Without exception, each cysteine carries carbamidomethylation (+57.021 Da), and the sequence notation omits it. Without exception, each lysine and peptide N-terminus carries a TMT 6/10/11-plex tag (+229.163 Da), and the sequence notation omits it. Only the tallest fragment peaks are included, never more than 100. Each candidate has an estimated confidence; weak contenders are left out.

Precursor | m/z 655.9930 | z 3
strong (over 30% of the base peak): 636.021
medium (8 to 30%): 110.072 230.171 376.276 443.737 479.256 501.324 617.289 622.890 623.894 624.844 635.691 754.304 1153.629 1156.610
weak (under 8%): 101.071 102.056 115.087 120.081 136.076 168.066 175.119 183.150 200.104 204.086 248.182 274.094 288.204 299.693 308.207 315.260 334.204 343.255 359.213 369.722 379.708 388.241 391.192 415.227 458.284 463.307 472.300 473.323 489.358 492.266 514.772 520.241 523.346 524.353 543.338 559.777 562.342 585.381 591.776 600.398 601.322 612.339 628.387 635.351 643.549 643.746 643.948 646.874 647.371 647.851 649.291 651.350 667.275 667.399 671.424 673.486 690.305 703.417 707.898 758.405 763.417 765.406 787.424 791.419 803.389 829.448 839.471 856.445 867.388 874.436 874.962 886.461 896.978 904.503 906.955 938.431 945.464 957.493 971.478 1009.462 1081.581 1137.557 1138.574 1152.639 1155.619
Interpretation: ASLPCAGAAALSM[+15.9949]ESER, probability 90%
Formula: C77[13C]4H137N22[15N]O29S2
Theoretical neutral mass: 1964.9499 Da
Mass error: +3.7 ppm
Bond coverage: 13 of 16
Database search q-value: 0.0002
Protein match: Cysteine protease ATG4B (Atg4b, A0A0G2QC33)
Protein positions: 185-201
Explained peaks: 102.056 is E immonium; 175.119 is y1; 230.171 is tag ion; 388.241 is b2; 391.192 is y3; 473.323 is a3; 501.324 is b3; 520.241 is y4; 667.275 is y5; 690.305 is y6-CH4SO; 754.304 is y6; 758.405 is b5; 803.389 is y7-CH4SO; 829.448 is b6; 867.388 is y7; 886.461 is b7; 938.431 is y8; 945.464 is y9-CH4SO; 957.493 is b8; 1009.462 is y9; 1081.581 is b10-H2O

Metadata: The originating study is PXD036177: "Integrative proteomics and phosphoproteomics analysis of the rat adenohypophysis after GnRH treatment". Material from Rattus norvegicus was analysed. Protein digestion was performed with trypsin. These are HCD spectra acquired on Q Exactive HF.